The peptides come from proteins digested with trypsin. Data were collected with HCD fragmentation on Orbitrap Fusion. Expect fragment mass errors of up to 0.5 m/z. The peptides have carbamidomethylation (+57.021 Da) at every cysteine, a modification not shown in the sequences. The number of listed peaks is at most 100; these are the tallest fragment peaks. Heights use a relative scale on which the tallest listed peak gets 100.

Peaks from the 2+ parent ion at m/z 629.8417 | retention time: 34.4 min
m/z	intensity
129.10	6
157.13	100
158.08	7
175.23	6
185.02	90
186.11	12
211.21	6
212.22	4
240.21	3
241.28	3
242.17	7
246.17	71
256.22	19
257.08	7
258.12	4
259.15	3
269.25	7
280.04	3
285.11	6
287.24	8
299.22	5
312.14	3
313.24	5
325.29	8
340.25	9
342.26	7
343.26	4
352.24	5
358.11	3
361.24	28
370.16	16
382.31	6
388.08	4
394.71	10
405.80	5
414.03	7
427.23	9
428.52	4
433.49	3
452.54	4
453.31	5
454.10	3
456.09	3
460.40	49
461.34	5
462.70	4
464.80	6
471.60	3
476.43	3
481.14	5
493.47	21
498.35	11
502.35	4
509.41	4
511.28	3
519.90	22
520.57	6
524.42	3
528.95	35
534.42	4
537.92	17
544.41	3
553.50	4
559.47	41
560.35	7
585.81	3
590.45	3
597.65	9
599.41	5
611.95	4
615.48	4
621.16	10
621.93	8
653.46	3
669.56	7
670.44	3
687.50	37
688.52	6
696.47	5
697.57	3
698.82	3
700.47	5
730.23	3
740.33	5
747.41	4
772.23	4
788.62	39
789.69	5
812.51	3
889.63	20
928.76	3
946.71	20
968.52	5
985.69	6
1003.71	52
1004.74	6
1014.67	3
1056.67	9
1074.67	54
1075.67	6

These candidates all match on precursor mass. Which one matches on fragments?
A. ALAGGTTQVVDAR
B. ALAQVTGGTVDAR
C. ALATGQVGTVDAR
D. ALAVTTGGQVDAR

Answer: A, ALAGGTTQVVDAR.

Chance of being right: 99%
Peak assignments: {"157.13": "a2 or y1-H2O", "185.02": "b2", "246.17": "y2", "1074.67": "y11", "1003.71": "y10", "460.40": "y4", "559.47": "y5", "788.62": "y7", "687.50": "y6", "361.24": "y3", "493.47": "y10-H2O 2+", "946.71": "y9", "889.63": "y8", "256.22": "b3", "537.92": "y11 2+", "370.16": "b5", "621.16": "precursor-H2O 2+", "394.71": "y7 2+", "1056.67": "y11-H2O or a12", "669.56": "y6-H2O", "560.35": "y5 isotope", "342.26": "a5", "688.52": "y6 isotope", "175.23": "y1", "1075.67": "y11 isotope", "1004.74": "y10 isotope", "789.69": "y7 isotope", "313.24": "b4", "453.31": "b6-H2O", "352.24": "b5-H2O", "700.47": "b8", "461.34": "y4 isotope"}